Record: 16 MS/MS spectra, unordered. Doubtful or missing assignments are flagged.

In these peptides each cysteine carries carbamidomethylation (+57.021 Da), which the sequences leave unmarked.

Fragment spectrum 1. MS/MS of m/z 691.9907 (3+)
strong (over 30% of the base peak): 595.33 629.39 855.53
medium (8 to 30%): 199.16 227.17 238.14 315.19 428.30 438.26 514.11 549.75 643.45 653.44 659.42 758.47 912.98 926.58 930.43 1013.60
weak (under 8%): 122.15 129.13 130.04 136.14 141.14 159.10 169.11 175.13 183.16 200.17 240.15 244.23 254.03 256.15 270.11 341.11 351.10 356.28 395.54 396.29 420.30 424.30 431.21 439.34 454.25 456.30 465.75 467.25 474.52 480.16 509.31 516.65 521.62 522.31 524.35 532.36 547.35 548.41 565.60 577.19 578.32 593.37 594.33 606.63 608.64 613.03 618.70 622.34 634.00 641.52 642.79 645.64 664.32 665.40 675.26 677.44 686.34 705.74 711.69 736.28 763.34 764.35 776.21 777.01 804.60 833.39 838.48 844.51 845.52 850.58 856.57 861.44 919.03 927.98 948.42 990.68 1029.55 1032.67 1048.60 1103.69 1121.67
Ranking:
1) AQSS[Phospho]PAAPASLSAPEPASQAR 90%
2) AQS[Phospho]SPAAPASLSAPEPASQAR 5%
Positional isomers that this scan does not fully resolve.
Formula: C83H137N26O34P; Calculated mass: 2072.9528 Da
Fragment annotation, assuming the first: 175.13 [y1]; 183.16 [b2-NH3]; 227.17 [b5-H3PO4^2]; 315.19 [y6^2]; 428.30 [y8^2]; 454.25 [b4]; 524.35 [b6-H3PO4]; 532.36 [y5]; 595.33 [b7-H3PO4]; 622.34 [b6]; 629.39 [y6]; 758.47 [y7]; 850.58 [b10-H3PO4]; 855.53 [y8]; 856.57 [y8 M+1]; 861.44 [b9]; 926.58 [y9]; 930.43 [b10-H2O]; 948.42 [b10]; 1013.60 [y10]; 1121.67 [b13-H3PO4]

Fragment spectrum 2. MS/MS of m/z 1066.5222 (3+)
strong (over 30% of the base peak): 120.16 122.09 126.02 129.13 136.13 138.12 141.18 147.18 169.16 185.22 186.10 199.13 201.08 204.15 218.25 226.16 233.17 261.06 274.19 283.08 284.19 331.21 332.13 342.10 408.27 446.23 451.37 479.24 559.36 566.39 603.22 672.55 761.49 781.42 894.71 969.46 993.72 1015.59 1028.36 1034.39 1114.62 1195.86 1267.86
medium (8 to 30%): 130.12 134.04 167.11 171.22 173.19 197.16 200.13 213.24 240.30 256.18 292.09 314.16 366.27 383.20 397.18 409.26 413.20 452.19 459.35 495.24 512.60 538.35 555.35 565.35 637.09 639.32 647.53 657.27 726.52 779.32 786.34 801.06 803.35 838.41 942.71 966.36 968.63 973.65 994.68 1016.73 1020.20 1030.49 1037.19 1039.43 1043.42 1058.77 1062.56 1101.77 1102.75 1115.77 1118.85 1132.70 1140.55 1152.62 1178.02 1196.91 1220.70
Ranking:
1) APYFSGSSTFS[Phospho]PTILSSDKETIEIIDLAK 50%
2) APYFSGSS[Phospho]TFSPTILSSDKETIEIIDLAK 15%
3) APYFSGS[Phospho]STFSPTILSSDKETIEIIDLAK 15%
4) APYFSGSST[Phospho]FSPTILSSDKETIEIIDLAK 10%
Positional isomers that this scan does not fully resolve.
Fragment annotation, assuming the first: 120.16 [immonium F]; 129.13 [y1-H2O]; 136.13 [immonium Y]; 141.18 [a2]; 147.18 [y1]; 169.16 [b2]; 218.25 [y2]; 314.16 [b3-H2O or y3-NH3]; 331.21 [y3]; 332.13 [b3]; 446.23 [y4]; 479.24 [b4]; 559.36 [y5]; 566.39 [b5]; 637.09 [y11^2]; 672.55 [y6]; 779.32 [b8-H2O]; 781.42 [y14^2]; 894.71 [y16^2]; 993.72 [y18^2]; 1015.59 [y9]; 1016.73 [y9 M+1]; 1101.77 [y20-H3PO4^2]; 1267.86 [y24-H3PO4^2]

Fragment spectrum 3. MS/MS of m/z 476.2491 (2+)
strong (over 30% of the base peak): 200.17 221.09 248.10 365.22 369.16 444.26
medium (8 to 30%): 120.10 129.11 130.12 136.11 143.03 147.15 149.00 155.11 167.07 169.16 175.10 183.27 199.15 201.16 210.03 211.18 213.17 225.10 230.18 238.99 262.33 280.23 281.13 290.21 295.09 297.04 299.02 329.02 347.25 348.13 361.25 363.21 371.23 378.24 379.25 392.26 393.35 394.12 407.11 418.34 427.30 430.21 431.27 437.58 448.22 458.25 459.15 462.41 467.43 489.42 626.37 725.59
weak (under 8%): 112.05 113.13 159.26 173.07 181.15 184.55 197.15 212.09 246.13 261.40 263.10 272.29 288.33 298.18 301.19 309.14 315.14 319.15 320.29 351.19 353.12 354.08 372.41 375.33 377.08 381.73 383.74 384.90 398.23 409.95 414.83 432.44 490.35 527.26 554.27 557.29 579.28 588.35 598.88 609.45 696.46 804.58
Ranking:
1) QVS[Phospho]LPVTK 99%
Formula: C39H71N10O15P; Calculated mass: 950.4838 Da
Fragment annotation: 129.11 [y1-H2O]; 147.15 [y1]; 200.17 [a2]; 210.03 [b2-H2O]; 211.18 [b2-NH3]; 248.10 [y2]; 297.04 [b3-H3PO4]; 347.25 [y3]; 377.08 [b3-H2O]; 444.26 [y4]; 467.43 [precursor-H2O^2]; 557.29 [y5]; 588.35 [b5-NH3]; 626.37 [y6-H3PO4]; 725.59 [y7-H3PO4]

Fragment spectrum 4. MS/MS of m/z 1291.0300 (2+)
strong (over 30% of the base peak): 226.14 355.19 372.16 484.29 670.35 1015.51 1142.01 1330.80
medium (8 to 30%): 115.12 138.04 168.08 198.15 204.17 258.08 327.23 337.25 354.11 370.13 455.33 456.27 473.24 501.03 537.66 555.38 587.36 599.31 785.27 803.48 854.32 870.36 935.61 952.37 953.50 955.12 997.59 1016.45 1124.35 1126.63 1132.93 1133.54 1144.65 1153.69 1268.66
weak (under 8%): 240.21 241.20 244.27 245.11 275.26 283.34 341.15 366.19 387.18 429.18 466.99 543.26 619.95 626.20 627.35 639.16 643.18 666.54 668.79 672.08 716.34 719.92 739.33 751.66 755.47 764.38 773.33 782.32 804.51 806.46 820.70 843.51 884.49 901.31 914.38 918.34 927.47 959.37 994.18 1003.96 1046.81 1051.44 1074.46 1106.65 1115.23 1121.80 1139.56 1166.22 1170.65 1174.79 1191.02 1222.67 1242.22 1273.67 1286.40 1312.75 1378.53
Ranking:
1) VTPQEEADS[Phospho]DVGEEPDSENTPQK 95%
Formula: C101H158N27O50P; Calculated mass: 2580.0388 Da
Fragment annotation: 258.08 [y2-NH3]; 275.26 [y2]; 355.19 [y3-NH3]; 372.16 [y3]; 455.33 [y4-H2O]; 456.27 [y4-NH3]; 473.24 [y4]; 555.38 [b5]; 587.36 [y5]; 716.34 [y6]; 755.47 [b7]; 803.48 [y7]; 804.51 [y7 M+1]; 870.36 [b8]; 918.34 [y8]; 997.59 [y9-H2O]; 1015.51 [y9]; 1016.45 [y9 M+1]; 1124.35 [a10]; 1126.63 [y10-H2O]; 1133.54 [y20-H2O^2]; 1142.01 [y21-H3PO4^2]; 1144.65 [y10]; 1153.69 [b11-H3PO4]; 1191.02 [y21^2]; 1273.67 [y11]; 1312.75 [y12-H2O]; 1330.80 [y12]

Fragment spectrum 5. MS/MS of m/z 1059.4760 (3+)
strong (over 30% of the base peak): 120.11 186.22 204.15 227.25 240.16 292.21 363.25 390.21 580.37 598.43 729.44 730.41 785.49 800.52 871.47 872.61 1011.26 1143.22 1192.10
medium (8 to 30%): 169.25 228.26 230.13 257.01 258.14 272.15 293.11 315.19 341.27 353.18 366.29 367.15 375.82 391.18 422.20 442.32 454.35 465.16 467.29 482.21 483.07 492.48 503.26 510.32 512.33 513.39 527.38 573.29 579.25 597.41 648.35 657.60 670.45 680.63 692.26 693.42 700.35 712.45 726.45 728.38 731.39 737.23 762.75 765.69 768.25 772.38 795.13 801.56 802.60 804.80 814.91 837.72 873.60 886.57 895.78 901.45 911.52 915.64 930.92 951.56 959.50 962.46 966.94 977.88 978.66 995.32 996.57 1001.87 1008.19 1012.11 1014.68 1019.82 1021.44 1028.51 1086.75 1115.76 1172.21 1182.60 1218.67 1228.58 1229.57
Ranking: no reliable match

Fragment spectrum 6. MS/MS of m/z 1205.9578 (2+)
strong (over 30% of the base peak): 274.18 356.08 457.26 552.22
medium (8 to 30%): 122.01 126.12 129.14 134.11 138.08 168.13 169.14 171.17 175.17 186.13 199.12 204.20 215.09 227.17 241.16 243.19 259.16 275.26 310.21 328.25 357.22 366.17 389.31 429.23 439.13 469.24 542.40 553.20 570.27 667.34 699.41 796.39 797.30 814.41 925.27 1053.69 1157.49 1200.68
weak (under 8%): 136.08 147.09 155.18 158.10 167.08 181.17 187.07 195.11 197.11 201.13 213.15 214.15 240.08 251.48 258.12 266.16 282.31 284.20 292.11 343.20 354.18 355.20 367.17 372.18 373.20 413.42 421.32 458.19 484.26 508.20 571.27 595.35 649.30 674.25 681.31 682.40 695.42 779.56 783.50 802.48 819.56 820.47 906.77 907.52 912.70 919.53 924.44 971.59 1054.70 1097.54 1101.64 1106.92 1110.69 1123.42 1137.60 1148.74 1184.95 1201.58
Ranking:
1) TPEELEDDS[Phospho]DFEQEDYDVR 99%
Formula: C97H140N23O47P; Calculated mass: 2409.9010 Da
Fragment annotation: 136.08 [immonium Y]; 158.10 [y1-NH3]; 171.17 [a2]; 175.17 [y1]; 181.17 [b2-H2O]; 199.12 [b2]; 274.18 [y2]; 310.21 [b3-H2O]; 328.25 [b3]; 372.18 [y3-NH3]; 389.31 [y3]; 429.23 [a4]; 439.13 [b4-H2O]; 457.26 [b4]; 458.19 [b4 M+1]; 542.40 [a5]; 552.22 [y4]; 553.20 [y4 M+1]; 570.27 [b5]; 571.27 [b5 M+1]; 667.34 [y5]; 681.31 [b6-H2O]; 699.41 [b6]; 796.39 [y6 or b7-H2O]; 814.41 [b7]; 907.52 [y7-NH3]; 924.44 [y7]; 1200.68 [y9]; 1201.58 [y9 M+1]

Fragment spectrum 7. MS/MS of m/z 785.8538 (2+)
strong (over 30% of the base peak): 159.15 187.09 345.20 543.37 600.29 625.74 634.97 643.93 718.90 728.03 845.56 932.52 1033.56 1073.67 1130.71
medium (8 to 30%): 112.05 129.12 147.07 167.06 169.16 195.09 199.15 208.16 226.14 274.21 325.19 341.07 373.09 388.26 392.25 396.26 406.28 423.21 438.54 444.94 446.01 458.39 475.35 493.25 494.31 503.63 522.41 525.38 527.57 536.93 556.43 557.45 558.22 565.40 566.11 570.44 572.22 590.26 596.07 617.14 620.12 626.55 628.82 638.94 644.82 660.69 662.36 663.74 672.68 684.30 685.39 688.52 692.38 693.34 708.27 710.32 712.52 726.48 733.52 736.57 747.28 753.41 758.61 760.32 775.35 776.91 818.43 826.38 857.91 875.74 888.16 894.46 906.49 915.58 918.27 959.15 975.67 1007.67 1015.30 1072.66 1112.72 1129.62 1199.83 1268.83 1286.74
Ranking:
1) SVSS[Phospho]PTSSNTPTPTK 98%
Formula: C61H104N17O29P; Calculated mass: 1569.6923 Da
Fragment annotation: 129.12 [y1-H2O]; 147.07 [y1]; 159.15 [a2]; 169.16 [b2-H2O]; 187.09 [b2]; 274.21 [b3]; 345.20 [y3]; 423.21 [b4-H2O or y8^2]; 525.38 [y5-H2O]; 543.37 [y5]; 600.29 [y12-H3PO4^2]; 643.93 [y13-H3PO4^2]; 708.27 [b7-H2O]; 726.48 [b7]; 758.61 [y7]; 776.91 [precursor-H2O^2]; 845.56 [y8]; 932.52 [y9]; 1033.56 [y10]; 1130.71 [y11]; 1286.74 [y13-H3PO4]

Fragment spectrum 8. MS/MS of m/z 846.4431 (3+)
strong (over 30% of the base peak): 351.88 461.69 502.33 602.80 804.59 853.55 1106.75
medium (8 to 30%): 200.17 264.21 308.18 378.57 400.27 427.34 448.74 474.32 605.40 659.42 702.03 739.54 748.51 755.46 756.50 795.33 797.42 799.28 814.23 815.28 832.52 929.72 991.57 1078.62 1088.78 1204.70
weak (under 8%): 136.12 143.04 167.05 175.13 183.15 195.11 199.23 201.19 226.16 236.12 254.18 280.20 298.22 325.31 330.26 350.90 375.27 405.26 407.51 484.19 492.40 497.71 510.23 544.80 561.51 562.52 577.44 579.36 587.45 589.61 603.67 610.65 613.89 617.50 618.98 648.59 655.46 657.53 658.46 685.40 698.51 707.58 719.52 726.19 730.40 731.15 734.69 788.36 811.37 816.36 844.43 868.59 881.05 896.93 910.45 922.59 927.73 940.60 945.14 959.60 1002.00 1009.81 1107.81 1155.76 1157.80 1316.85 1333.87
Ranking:
1) NLPPLPSLPPPPLPSS[Phospho]PPPSSVNR 80%
2) NLPPLPSLPPPPLPS[Phospho]SPPPSSVNR 20%
Positional isomers that this scan does not fully resolve.
Fragment annotation, assuming the first: 175.13 [y1]; 200.17 [a2]; 308.18 [b3-NH3]; 325.31 [b3]; 330.26 [y6^2]; 405.26 [b4-NH3]; 427.34 [y8^2]; 461.69 [y9-H3PO4^2]; 602.80 [y11^2]; 659.42 [y6]; 719.52 [b7]; 739.54 [y7-NH3]; 756.50 [y7]; 804.59 [y16-H3PO4^2 or a8]; 814.23 [precursor-H3PO4^3]; 832.52 [b8]; 853.55 [y8]; 922.59 [y9-H3PO4]; 929.72 [b9]; 1155.76 [y22^2]; 1204.70 [y11]; 1333.87 [b13]

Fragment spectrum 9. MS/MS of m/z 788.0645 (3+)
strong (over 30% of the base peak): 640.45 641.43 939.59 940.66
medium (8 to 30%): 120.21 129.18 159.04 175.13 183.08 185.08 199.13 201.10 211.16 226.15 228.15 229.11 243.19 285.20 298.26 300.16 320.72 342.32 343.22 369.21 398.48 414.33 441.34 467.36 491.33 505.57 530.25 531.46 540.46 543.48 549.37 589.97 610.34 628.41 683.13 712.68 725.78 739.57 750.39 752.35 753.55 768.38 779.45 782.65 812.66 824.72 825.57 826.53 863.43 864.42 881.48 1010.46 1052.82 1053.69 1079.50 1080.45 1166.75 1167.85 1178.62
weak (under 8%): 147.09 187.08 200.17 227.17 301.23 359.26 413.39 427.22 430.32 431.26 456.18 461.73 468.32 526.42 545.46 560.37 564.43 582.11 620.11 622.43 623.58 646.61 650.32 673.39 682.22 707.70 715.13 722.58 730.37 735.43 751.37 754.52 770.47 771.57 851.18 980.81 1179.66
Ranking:
1) HFS[Phospho]SAGTIESVNLDAIPLAIAR 55%
2) HFSS[Phospho]AGTIESVNLDAIPLAIAR 35%
Positional isomers that this scan does not fully resolve.
Fragment annotation, assuming the first: 120.21 [immonium F]; 175.13 [y1]; 228.15 [y2-H2O]; 285.20 [b2]; 320.72 [y6^2]; 359.26 [y3]; 430.32 [y4]; 526.42 [y5-NH3]; 543.48 [y5]; 549.37 [b10^2]; 589.97 [b11-H2O^2]; 610.34 [b5]; 622.43 [y6-H2O]; 640.45 [y6]; 712.68 [b13^2]; 753.55 [y7]; 754.52 [y7 M+1]; 768.38 [b7]; 824.72 [y8]; 825.57 [y8 M+1]; 863.43 [b8-H2O]; 864.42 [b8-H2O M+1]; 881.48 [b8]; 939.59 [y9]; 940.66 [y9 M+1]; 1010.46 [b9]; 1052.82 [y10]; 1079.50 [b10-H2O]; 1080.45 [b10-H2O M+1]; 1166.75 [y11]

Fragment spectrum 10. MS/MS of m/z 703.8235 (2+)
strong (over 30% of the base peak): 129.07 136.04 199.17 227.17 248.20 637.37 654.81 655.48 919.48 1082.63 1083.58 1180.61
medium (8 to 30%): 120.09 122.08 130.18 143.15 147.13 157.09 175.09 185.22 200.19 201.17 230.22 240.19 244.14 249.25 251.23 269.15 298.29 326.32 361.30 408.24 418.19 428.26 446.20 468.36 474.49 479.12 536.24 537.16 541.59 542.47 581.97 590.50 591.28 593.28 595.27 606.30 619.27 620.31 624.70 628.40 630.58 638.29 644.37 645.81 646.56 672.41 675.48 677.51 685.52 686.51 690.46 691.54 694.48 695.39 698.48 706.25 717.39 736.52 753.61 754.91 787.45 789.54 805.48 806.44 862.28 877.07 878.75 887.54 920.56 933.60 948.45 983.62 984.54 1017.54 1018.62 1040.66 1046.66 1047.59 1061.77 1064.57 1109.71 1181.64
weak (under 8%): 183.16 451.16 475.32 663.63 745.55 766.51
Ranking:
1) IIYGGS[Phospho]VTGATCK 85%
2) IIYGGSVT[Phospho]GATCK 15%
Positional isomers that this scan does not fully resolve.
Formula: C57H96N15O22PS; Calculated mass: 1405.6313 Da
Fragment annotation, assuming the first: 129.07 [y1-H2O]; 136.04 [immonium Y]; 147.13 [y1]; 199.17 [a2]; 227.17 [b2]; 408.24 [y3]; 479.12 [y4]; 536.24 [y5]; 537.16 [y5 M+1]; 637.37 [y6]; 638.29 [y6 M+1]; 654.81 [precursor-H3PO4^2]; 672.41 [b7-H3PO4]; 736.52 [y7]; 805.48 [y8-H3PO4]; 919.48 [y10-H3PO4]; 920.56 [y10-H3PO4 M+1]; 1017.54 [y10]; 1018.62 [y10 M+1]; 1082.63 [y11-H3PO4]; 1083.58 [y11-H3PO4 M+1]; 1180.61 [y11]; 1181.64 [y11 M+1]

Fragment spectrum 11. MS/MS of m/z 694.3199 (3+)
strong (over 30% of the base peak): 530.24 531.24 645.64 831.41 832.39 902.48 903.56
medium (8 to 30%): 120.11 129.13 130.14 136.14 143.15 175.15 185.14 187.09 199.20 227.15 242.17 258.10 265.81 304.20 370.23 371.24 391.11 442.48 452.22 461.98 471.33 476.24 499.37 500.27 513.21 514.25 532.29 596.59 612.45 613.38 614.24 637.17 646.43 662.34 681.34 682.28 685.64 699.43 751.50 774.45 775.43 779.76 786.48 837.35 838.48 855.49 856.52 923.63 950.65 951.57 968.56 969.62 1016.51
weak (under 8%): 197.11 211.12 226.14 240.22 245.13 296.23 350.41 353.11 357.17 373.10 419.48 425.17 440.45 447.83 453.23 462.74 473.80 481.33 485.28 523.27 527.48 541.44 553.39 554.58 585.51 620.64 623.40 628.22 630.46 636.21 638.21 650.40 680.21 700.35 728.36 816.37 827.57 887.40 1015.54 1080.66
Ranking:
1) AAVQELSSS[Phospho]ILAGEDPEER 60%
2) AAVQELSS[Phospho]SILAGEDPEER 30%
3) AAVQELS[Phospho]SSILAGEDPEER 5%
Positional isomers that this scan does not fully resolve.
Fragment annotation, assuming the first: 143.15 [b2]; 175.15 [y1]; 242.17 [b3]; 265.81 [y4^2]; 304.20 [y2]; 370.23 [b4]; 471.33 [a5]; 481.33 [b5-H2O]; 499.37 [b5 or y9-H2O^2]; 530.24 [y4]; 541.44 [b11-H3PO4^2]; 612.45 [b6]; 645.64 [b13-H2O^2]; 699.43 [b7]; 774.45 [y6]; 786.48 [b8]; 831.41 [y7]; 832.39 [y7 M+1]; 855.49 [b9-H3PO4]; 856.52 [y15^2]; 902.48 [y8]; 968.56 [b10-H3PO4]; 1015.54 [y9]

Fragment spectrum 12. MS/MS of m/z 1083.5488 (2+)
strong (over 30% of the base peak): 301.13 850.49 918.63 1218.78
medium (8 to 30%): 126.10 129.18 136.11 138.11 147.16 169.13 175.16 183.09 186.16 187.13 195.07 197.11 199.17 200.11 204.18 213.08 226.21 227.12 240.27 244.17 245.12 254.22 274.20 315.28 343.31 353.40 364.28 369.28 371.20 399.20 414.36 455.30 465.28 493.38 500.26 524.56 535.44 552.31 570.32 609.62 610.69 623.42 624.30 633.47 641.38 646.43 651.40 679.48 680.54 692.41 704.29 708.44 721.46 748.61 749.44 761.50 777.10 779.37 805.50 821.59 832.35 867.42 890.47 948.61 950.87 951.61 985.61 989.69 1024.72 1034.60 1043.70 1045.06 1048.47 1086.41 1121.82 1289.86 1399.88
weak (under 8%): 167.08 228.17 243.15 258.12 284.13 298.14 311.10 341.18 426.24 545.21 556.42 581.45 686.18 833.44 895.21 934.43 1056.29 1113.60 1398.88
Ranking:
1) AQSVS[Phospho]PVQAPPPGGSAQLLPGK 98%
Formula: C92H153N26O32P; Calculated mass: 2165.0882 Da
Fragment annotation: 129.18 [y1-H2O]; 147.16 [y1]; 183.09 [b2-NH3]; 186.16 [y2-H2O]; 204.18 [y2]; 284.13 [y3-NH3]; 301.13 [y3]; 369.28 [b4-NH3]; 414.36 [y4]; 455.30 [b5-H3PO4]; 552.31 [b6-H3PO4]; 651.40 [b7-H3PO4]; 708.44 [y7-H2O]; 721.46 [a7]; 779.37 [b8-H3PO4]; 850.49 [b9-H3PO4]; 948.61 [b9]; 1024.72 [y11]; 1121.82 [y12]; 1218.78 [y13]; 1289.86 [y14]; 1399.88 [y15-H2O]

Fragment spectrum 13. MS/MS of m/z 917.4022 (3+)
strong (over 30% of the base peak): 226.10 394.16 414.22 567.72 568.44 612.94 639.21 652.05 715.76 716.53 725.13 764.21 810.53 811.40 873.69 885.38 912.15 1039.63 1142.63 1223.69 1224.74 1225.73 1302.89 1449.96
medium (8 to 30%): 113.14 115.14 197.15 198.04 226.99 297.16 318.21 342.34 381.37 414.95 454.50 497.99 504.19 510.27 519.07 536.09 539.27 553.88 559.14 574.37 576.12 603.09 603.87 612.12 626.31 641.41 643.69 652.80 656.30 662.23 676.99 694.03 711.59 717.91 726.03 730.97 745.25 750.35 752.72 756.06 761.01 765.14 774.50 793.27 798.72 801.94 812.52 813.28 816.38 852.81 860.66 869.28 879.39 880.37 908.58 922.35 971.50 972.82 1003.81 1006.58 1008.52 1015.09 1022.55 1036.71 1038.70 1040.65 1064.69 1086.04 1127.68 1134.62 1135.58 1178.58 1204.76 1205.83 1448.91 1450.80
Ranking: no confident match

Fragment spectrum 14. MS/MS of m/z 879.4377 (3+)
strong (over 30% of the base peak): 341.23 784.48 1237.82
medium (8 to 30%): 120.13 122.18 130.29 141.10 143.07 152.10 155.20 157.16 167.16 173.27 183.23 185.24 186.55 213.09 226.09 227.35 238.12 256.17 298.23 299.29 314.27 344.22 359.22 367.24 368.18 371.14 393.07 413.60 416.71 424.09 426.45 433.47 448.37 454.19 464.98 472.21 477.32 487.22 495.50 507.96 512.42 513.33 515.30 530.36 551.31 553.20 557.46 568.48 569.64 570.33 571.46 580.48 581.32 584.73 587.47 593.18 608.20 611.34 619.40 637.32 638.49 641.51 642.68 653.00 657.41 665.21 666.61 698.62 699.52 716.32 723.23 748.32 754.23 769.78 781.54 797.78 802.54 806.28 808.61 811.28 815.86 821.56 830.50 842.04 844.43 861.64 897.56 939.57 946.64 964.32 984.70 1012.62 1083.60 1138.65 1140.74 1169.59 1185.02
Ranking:
1) S[Phospho]TVFLSVGAIEGSAPGADLPSLQPSR 65%
2) ST[Phospho]VFLSVGAIEGSAPGADLPSLQPSR 30%
Positional isomers that this scan does not fully resolve.
Fragment annotation, assuming the first: 120.13 [immonium F]; 157.16 [y1-H2O]; 341.23 [y3-H2O]; 359.22 [y3]; 368.18 [b3]; 487.22 [y4 or a4]; 515.30 [b4]; 530.36 [b5-H3PO4]; 698.62 [y14^2]; 784.48 [y7]; 821.56 [b18-H3PO4^2]; 897.56 [y8]; 1012.62 [y9]; 1083.60 [y10]; 1140.74 [y11]; 1237.82 [y12]

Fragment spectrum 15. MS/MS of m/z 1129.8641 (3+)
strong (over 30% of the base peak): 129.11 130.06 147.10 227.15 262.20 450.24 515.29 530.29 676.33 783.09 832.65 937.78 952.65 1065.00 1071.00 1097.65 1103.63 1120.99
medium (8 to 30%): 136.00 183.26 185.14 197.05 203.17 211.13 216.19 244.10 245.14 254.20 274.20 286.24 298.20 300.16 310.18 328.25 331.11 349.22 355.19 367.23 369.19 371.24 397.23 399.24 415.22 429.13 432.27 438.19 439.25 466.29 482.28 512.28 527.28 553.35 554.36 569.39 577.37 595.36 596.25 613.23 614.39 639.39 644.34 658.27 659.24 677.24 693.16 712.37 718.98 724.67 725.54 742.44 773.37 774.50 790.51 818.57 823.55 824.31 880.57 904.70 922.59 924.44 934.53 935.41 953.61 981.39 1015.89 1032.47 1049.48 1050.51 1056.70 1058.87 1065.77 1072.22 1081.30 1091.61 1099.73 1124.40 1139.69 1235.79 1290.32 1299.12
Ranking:
1) KSPSDVKPLPSPDTDVPLSS[Phospho]VEIENPETSDQ 50%
2) KSPSDVKPLPSPDTDVPLS[Phospho]SVEIENPETSDQ 30%
3) KSPSDVKPLPS[Phospho]PDTDVPLSSVEIENPETSDQ 15%
Positional isomers that this scan does not fully resolve.
Fragment annotation, assuming the first: 129.11 [y1-H2O]; 130.06 [y1-NH3]; 147.10 [y1]; 216.19 [b2]; 244.10 [y2-H2O]; 262.20 [y2]; 349.22 [y3]; 432.27 [y4-H2O]; 450.24 [y4]; 515.29 [b5]; 614.39 [b6]; 658.27 [y6-H2O]; 659.24 [y6-H2O M+1]; 676.33 [y6]; 677.24 [y6 M+1]; 742.44 [b7]; 773.37 [y7-NH3]; 783.09 [b15^2]; 790.51 [y7]; 832.65 [b16^2]; 937.78 [b18^2]; 952.65 [b9]; 953.61 [b9 M+1]; 1032.47 [y9]; 1065.00 [b20^2 or b21-H3PO4^2]; 1097.65 [precursor-H3PO4^3]

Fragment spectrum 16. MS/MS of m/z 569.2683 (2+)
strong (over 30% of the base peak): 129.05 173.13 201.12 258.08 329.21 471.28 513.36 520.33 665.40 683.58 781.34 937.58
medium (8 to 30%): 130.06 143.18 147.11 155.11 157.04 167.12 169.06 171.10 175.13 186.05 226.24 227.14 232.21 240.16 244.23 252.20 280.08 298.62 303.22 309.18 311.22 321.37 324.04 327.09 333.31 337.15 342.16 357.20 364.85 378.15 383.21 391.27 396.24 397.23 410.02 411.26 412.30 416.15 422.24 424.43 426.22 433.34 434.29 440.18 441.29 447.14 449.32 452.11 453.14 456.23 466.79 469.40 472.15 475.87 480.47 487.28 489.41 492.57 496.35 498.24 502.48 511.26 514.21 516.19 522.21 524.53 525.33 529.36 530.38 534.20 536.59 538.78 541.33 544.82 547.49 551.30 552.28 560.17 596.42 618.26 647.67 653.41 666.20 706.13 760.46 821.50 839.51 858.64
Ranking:
1) AEGVST[Phospho]PLAGR 95%
Formula: C44H77N14O19P; Calculated mass: 1136.5227 Da
Fragment annotation: 173.13 [a2]; 175.13 [y1]; 201.12 [b2]; 232.21 [y2]; 240.16 [b3-H2O]; 258.08 [b3]; 303.22 [y3]; 329.21 [a4]; 357.20 [b4]; 426.22 [b5-H2O]; 496.35 [y5-NH3]; 513.36 [y5]; 514.21 [y5 M+1]; 520.33 [precursor-H3PO4^2]; 596.42 [y6-H3PO4]; 781.34 [y7]; 839.51 [y9-H3PO4]; 937.58 [y9]

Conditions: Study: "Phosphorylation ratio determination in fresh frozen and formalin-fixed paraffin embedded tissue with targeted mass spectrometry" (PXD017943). The material is from Homo sapiens. Recorded on Orbitrap Fusion Lumos. Low-resolution MS/MS; allow 0.5 m/z on fragment masses.